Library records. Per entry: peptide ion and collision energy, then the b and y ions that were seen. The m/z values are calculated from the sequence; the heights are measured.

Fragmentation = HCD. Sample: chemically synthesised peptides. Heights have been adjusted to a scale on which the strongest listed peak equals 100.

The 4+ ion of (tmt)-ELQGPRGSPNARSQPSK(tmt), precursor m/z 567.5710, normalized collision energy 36
[280.684,31] y3^2+
[359.213,25] b1
[376.276,18] y1
[455.769,9] b6^2+
[463.308,25] y2
[472.297,35] b2
[498.278,22] b12^3+
[527.288,16] b13^3+
[527.796,40] b8^2+
[537.636,11] y13^3+
[556.643,15] y14^3+
[558.820,9] y8^2+
[560.361,100] y3
[569.974,11] b14^3+
[599.329,7] y15^3+
[600.355,24] b3
[607.346,56] y9^2+
[631.336,9] b16^3+
[633.344,49] b10^2+
[637.024,24] y16^3+
[650.862,16] y10^2+
[657.377,27] b4
[668.862,24] b11^2+
[679.373,64] y11^2+
[688.419,9] y4
[775.451,25] y5
[790.429,9] b13^2+

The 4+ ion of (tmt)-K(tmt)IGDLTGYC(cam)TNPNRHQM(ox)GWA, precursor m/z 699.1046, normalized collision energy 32
[276.134,20] y2
[294.218,16] b1^2+
[350.760,14] b2^2+
[436.784,83] b4^2+
[480.191,5] y4
[493.326,10] b5^2+
[543.850,26] b6^2+
[556.756,43] y9^2+
[572.361,83] b7^2+
[653.892,100] b8^2+
[683.703,43] b14^3+
[729.390,99] b15^3+
[733.908,47] b9^2+
[772.076,57] b16^3+
[784.431,28] b10^2+
[821.088,14] b17^3+
[840.095,33] b18^3+
[841.453,47] b11^2+
[961.425,9] y16^2+
[1112.505,23] y9

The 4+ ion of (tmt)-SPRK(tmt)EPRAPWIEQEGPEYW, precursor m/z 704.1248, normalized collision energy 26
[205.097,22] y1
[352.890,3] b5^3+
[368.160,19] y2
[528.832,4] b5^2+
[594.256,3] y4
[636.040,3] b12^3+
[678.727,5] b13^3+
[721.741,13] b14^3+
[740.748,25] b15^3+
[773.099,3] b16^3+
[816.113,100] b17^3+
[870.467,35] b18^3+
[1223.666,1] b17^2+

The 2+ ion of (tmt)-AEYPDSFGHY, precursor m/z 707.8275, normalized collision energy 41
[182.081,1] y1
[301.207,23] b1
[319.140,30] y2
[376.162,10] y3
[430.250,100] b2
[523.230,2] y4
[593.313,86] b3
[610.262,3] y5
[690.366,4] b4
[805.393,76] b5
[822.342,3] y7
[892.425,38] b6
[1039.493,12] b7
[1096.515,16] b8

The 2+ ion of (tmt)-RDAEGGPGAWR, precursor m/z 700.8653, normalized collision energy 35
[175.119,8] y1
[386.271,3] b1
[485.251,2] b8^2+
[501.298,2] b2
[520.770,3] b9^2+
[586.310,1] y5
[613.809,2] b10^2+
[700.353,14] y7
[701.378,100] b4
[900.432,3] y9
[1015.459,2] y10
[1040.532,1] b9

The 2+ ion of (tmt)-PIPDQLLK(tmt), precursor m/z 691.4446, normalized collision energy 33
[327.223,4] b1
[376.276,33] y1
[440.307,100] b2
[471.795,2] y6^2+
[489.360,17] y2
[602.444,8] y3
[652.387,46] b4
[730.502,43] y4
[780.445,7] b5
[845.529,4] y5
[893.529,7] b6
[942.582,83] y6
[1006.613,7] b7
[1055.666,3] y7

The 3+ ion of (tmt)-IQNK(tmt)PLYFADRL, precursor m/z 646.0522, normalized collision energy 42
[132.102,4] y1
[288.203,100] y2
[343.254,52] b1
[403.230,4] y3
[471.313,37] b2
[471.810,74] b4^2+
[474.267,7] y4
[520.337,8] b5^2+
[576.879,48] b6^2+
[585.356,20] b3
[621.336,10] y5
[658.411,31] b7^2+
[676.400,4] y9^2+
[731.945,12] b8^2+
[733.422,6] y10^2+
[797.451,15] y11^2+
[824.977,21] b10^2+
[897.483,5] y7
[994.536,29] y8

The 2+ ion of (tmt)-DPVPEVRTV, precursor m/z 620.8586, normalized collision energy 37
[219.134,8] y2
[345.197,100] b1
[350.703,2] y6^2+
[375.235,11] y3
[442.250,9] b2
[474.303,51] y4
[511.795,14] b7^2+
[541.318,45] b3
[562.319,3] b8^2+
[603.346,2] y5
[638.371,2] b4
[700.399,17] y6
[767.414,35] b5
[799.467,2] y7
[866.482,5] b6
[896.520,84] y8

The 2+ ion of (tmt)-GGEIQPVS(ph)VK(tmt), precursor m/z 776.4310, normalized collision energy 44
[287.192,11] b1
[344.213,15] b2
[376.276,33] y1
[473.256,100] b3
[475.344,7] y2
[586.340,30] b4
[714.398,28] b5
[811.451,2] b6

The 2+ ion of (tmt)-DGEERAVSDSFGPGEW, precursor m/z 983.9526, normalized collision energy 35
[205.097,11] y1
[334.140,3] y2
[345.197,26] b1
[391.161,3] y3
[402.219,3] b2
[488.214,29] y4
[531.261,15] b3
[537.275,4] b8^2+
[545.235,15] y5
[594.788,100] b9^2+
[638.304,11] b10^2+
[660.304,8] b4
[692.304,2] y6
[711.839,11] b11^2+
[740.349,27] b12^2+
[779.336,2] y7
[788.876,9] b13^2+
[816.405,4] b5
[817.386,25] b14^2+
[881.908,41] b15^2+
[887.442,2] b6
[986.510,3] b7
[1073.542,1] b8
[1188.569,16] b9
[1275.601,3] b10
[1307.601,3] y12
[1422.670,4] b11
[1436.644,4] y13
[1479.691,8] b12
[1622.708,6] y15

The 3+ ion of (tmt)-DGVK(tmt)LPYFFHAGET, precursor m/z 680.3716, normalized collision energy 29
[120.066,1] y1
[249.108,1] y2
[345.197,6] b1
[377.167,4] y4
[429.776,6] b4^2+
[486.318,30] b5^2+
[501.287,1] b3
[514.226,13] y5
[534.845,3] b6^2+
[616.376,35] b7^2+
[661.294,3] y6
[689.910,74] b8^2+
[763.445,100] b9^2+
[819.448,1] y12^2+
[831.974,12] b10^2+
[847.959,1] y13^2+
[867.493,1] b11^2+
[971.629,1] b5
[1068.479,2] y9

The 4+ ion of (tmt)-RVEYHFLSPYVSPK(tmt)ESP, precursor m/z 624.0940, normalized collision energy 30
[116.071,32] y1
[203.103,14] y2
[393.732,12] y5^2+
[421.235,7] b8^3+
[437.248,6] y6^2+
[453.585,23] b9^3+
[457.756,7] b5^2+
[507.940,11] b10^3+
[531.290,13] b6^2+
[569.973,15] b12^3+
[587.832,17] b7^2+
[616.840,6] y9^2+
[631.348,45] b8^2+
[679.875,7] b9^2+
[689.403,5] y4
[721.410,10] b14^3+
[761.406,100] b10^2+
[764.424,14] b15^3+
[786.456,35] y5
[793.435,12] b16^3+
[810.940,28] b11^2+
[854.456,11] b12^2+
[873.488,23] y6